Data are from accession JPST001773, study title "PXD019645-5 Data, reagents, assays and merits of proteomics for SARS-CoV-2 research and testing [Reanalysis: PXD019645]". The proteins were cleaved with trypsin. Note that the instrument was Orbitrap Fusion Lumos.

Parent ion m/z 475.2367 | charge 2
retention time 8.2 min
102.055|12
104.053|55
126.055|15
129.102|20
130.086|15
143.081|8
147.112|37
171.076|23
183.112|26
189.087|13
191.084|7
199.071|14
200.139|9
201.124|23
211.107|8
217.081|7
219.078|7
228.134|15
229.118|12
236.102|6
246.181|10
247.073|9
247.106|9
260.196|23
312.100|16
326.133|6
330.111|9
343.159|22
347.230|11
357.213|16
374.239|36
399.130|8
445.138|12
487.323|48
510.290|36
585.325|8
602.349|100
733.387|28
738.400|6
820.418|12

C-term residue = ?
Lysine (K).

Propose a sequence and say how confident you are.
  ESMDLNLK, very high

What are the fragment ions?
102.06 a1, 104.05 immonium M, 129.10 y1-18, 130.09 y1-17, 147.11 y1, 189.09 a2, 191.08 internal SM-28, 199.07 b2-18, 200.14 internal LN-28, 201.12 internal DL-28, 217.08 b2, 219.08 internal SM, 228.13 internal LN, 229.12 internal DL, 247.07 internal MD, 260.20 y2, 330.11 b3-18, 343.16 internal DLN, 357.21 y3-17, 374.24 y3, 445.14 b4-18, 487.32 y4, 585.33 y5-17, 602.35 y5, 733.39 y6, 820.42 y7

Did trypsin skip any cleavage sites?
No, none.